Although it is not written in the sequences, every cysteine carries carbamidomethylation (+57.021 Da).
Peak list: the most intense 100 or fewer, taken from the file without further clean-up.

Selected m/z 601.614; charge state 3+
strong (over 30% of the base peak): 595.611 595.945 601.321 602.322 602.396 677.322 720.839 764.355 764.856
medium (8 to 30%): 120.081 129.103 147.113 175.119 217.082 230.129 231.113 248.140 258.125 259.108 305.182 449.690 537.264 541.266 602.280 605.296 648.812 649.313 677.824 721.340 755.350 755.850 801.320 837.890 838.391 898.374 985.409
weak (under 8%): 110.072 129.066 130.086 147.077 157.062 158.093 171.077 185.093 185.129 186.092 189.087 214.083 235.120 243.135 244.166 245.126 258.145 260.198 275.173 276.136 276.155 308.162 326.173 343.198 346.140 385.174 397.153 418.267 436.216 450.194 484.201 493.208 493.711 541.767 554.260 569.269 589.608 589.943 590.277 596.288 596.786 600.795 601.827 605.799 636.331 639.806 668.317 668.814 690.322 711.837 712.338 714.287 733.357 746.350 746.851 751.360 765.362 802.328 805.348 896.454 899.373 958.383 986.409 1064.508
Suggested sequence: QFSSGSQSSRDVTSSSR, firm, 99%
Modifications: none
Formula: C70H115N25O31
Calculated mass: 1801.8191 Da
Intensity explained: 55%
Annotated peaks:
ion	m/z
imm. F	120.081
y1-NH3	158.093
internal TS-H2O	171.077
y1	175.119
internal TS	189.087
y2-NH3	245.126
a2	248.140
b2-H2O	258.125
b2-NH3	259.108
b2	276.136
b3-NH3	346.140
y4	436.216
y5	537.264
y10++	541.266
y10++ 13C	541.767
precursor-H2O+++	595.611
precursor-H2O+++ 13C	595.945
y11-H2O++	596.288
y11-NH3++	596.786
y11++	605.296
y11++ 13C	605.799
y6	636.331
y12-H2O++	639.806
y12++	648.812
y12++ 13C	649.313
y13-H2O++	668.317
y13-H2O++ 13C	668.814
y13++	677.322
y13++ 13C	677.824
y14-H2O++	711.837
y14-H2O++ 13C	712.338
y14++	720.839
y14++ 13C	721.340
y7	751.360
y15-H2O++	755.350
y15-H2O++ 13C	755.850
y15++	764.355
y15++ 13C	764.856
y15++ 13C2	765.362
y16++	837.890
y16++ 13C	838.391
y10-NH3	1064.508

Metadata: Material from Homo sapiens was analysed. Sample details: clinical group: histologically normal; time: adult; material: natural killer cells; extract: SDS-PAGE gel protein fractionation; method: gel fractionation, LTQ Orbitrap Elite; fraction: 07. Note that fragmentation was by HCD.